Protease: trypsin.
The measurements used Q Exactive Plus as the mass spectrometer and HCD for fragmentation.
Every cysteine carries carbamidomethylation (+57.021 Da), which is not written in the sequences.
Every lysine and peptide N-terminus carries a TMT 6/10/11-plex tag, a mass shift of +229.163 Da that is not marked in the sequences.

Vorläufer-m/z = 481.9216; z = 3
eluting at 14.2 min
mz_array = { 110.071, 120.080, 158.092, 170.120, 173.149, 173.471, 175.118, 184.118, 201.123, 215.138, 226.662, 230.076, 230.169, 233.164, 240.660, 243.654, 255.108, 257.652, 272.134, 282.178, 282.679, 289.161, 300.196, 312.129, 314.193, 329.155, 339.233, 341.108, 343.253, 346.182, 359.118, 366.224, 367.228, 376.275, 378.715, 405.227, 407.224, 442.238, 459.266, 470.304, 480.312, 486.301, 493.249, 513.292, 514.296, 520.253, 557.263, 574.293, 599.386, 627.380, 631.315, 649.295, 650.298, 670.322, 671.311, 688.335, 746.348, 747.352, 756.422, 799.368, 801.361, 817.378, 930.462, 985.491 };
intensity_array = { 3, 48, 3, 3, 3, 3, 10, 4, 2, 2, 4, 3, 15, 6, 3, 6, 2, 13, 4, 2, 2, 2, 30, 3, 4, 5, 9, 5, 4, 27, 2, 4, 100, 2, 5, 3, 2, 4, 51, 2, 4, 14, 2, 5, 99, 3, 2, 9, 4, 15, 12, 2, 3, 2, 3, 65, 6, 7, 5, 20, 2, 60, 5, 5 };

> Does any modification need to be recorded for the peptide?
No.

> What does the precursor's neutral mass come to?
Take the m/z, subtract 1.00728, multiply what remains by 3, and you get 1442.743 Da.

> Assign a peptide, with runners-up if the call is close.
HFIEGGDLGNR, probability 0.99

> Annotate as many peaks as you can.
y1	175.12
y2	289.16
y3	346.18
y4	459.27
y5	574.29
y6	631.32
y7	688.34
y8	817.38
y9	930.46
b1	367.23
b1^2	184.12
b2	514.30
b2^2	257.65
b3	627.38
b3^2	314.19
b4	756.42
b4^2	378.72
b5^2	407.22
b7	985.49
b7^2	493.25
y1-NH3	158.09
y2-NH3	272.13
y3-NH3	329.16
y4-NH3	442.24
y5-NH3	557.26
y7-H2O	670.32
y7-NH3	671.31
y8-H2O	799.37
a1	339.23
a2	486.30
a3	599.39
internal GGD	230.08
internal EGGD	359.12
imm H	110.07
imm F	120.08
intact tag	230.17
Probable co-eluting peptide: LHTNPEDMVR (3+, m/z 480.92): y3 405.23, b2 480.31, y4 520.25, y5 649.30, y6 746.35